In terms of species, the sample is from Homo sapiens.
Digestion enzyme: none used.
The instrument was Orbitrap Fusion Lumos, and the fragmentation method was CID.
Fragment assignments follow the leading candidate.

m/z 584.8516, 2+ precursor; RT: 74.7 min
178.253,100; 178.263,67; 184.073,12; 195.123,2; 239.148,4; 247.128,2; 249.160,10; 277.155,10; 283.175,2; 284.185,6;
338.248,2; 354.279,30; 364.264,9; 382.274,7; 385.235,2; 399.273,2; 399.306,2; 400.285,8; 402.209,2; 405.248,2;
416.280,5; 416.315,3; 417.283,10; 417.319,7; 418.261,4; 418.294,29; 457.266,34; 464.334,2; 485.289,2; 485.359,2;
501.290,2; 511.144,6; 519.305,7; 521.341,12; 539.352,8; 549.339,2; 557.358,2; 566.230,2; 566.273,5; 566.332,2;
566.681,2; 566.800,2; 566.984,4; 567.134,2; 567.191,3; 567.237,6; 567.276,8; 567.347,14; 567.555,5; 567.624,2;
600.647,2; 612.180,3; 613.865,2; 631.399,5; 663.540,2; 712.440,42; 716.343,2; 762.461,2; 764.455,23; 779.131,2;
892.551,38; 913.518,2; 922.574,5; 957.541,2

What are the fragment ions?
y2+ 247.128 | a2+ 249.160 | b2+ 277.155 | b3+ 405.248 | y4+ 457.266 | b9++ 519.305 | b6+ 712.440 | y7+ 764.455 | y8+ 892.551 | b8+ 922.574

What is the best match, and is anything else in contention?
1. YLKPPIPLDL	very strong

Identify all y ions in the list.
y2, y4, y7 and y8.

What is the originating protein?
Prolargin (PRELP, P51888), residues 361 to 370.

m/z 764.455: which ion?
The signal at m/z 764.455 is annotated y7+: the last 7 residues (PPIPLDL), charge 1+.